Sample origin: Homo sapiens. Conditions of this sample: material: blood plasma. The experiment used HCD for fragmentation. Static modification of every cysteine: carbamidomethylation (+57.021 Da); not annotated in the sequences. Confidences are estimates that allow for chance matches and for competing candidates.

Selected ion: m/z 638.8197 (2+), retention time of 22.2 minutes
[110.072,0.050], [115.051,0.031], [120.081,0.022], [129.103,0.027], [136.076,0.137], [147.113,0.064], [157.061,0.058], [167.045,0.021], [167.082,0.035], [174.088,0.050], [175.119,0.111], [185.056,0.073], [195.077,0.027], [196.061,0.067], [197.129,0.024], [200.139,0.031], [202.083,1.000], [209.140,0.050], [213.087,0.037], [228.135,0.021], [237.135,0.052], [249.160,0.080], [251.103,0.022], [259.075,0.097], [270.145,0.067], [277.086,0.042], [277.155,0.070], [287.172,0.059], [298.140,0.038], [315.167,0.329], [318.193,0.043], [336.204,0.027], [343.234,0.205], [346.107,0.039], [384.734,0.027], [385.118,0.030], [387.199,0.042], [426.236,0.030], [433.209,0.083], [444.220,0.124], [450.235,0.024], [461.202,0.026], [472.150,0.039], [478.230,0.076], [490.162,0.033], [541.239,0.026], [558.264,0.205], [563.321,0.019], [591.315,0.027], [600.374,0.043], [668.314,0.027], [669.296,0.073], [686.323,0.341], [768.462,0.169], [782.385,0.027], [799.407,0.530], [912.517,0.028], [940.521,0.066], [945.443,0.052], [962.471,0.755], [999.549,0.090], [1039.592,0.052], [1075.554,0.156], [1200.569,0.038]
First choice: SNIYLQNGPDR
Estimated probability: 99%
Precursor error: +3.2 ppm; Matched intensity: 72%; Cleavages seen: 8 of 10; Protein's organism: Homo sapiens; Neutral mass: 1275.625 Da; Order not shown by the fragments: S1-N2, P9-D10
Peaks accounted for: 136.076 [Imm-Y] | 174.088 [a2] | 175.119 [y1] | 185.056 [b2-NH3] | 200.139 [internal NI-CO] | 202.083 [b2] | 213.087 [internal PD] | 228.135 [internal NI] | 249.160 [internal IY-CO] | 277.155 [internal IY] | 287.172 [a3] | 298.140 [b3-NH3] | 315.167 [b3] | 387.199 [y3] | 444.220 [y4] | 450.235 [a4] | 461.202 [b4-NH3] | 478.230 [b4] | 541.239 [y5-NH3] | 558.264 [y5] | 563.321 [a5] | 591.315 [b5] | 668.314 [y6-H2O] | 669.296 [y6-NH3] | 686.323 [y6] | 782.385 [y7-NH3] | 799.407 [y7] | 945.443 [y8-NH3] | 962.471 [y8] | 1075.554 [y9]